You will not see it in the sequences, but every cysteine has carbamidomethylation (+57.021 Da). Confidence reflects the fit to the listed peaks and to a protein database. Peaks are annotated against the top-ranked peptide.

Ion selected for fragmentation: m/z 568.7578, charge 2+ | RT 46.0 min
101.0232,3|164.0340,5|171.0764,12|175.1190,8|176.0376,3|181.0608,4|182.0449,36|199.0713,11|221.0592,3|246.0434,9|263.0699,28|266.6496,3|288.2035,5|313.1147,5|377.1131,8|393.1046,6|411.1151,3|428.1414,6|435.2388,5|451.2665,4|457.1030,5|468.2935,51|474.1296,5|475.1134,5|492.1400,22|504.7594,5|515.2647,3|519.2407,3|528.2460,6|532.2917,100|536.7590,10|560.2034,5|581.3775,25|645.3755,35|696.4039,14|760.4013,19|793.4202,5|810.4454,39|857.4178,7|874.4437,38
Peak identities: 175.1190 y1 +R, 288.2035 y2 +L, 435.2388 y3 +M[Oxidation], 532.2917 y4 +P, 266.6496 y4 2+, 645.3755 y5 +L, 760.4013 y6 +D, 874.4437 y7 +N, 263.0699 b2 +DM[Oxidation], 377.1131 b3 +N, 492.1400 b4 +D, 468.2935 y4-CH4SO, 515.2647 y4-NH3, 581.3775 y5-CH4SO, 696.4039 y6-CH4SO, 810.4454 y7-CH4SO, 857.4178 y7-NH3, 199.0713 b2-CH4SO, 313.1147 b3-CH4SO, 428.1414 b4-CH4SO, 474.1296 b4-H2O, 475.1134 b4-NH3, 536.7590 parent-CH4SO 2+
Plausible peptides: {"DM[Oxidation]NDLPM[Oxidation]LR": "firm"}
Modifications: oxidation on M2 and oxidation on M7 | Chemical formula: C45H77N13O17S2 | Theoretical neutral mass: 1135.5002 Da | Precursor mass error: +0.8 ppm | Intensity explained: 79% | Cleavages seen: 7 of 8 | Precursor neutral mass: 1135.501 Da | Order taken from the database: D1-M2

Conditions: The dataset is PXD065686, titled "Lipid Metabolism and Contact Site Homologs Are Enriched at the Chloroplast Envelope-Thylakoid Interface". Species: Lathyrus oleraceus. Sample details: material: chloroplast membrane fraction; extract: sucrose gradient membrane fraction, in-gel tryptic digest. Proteins were subjected to digestion with trypsin. The instrument in this experiment was Orbitrap Eclipse.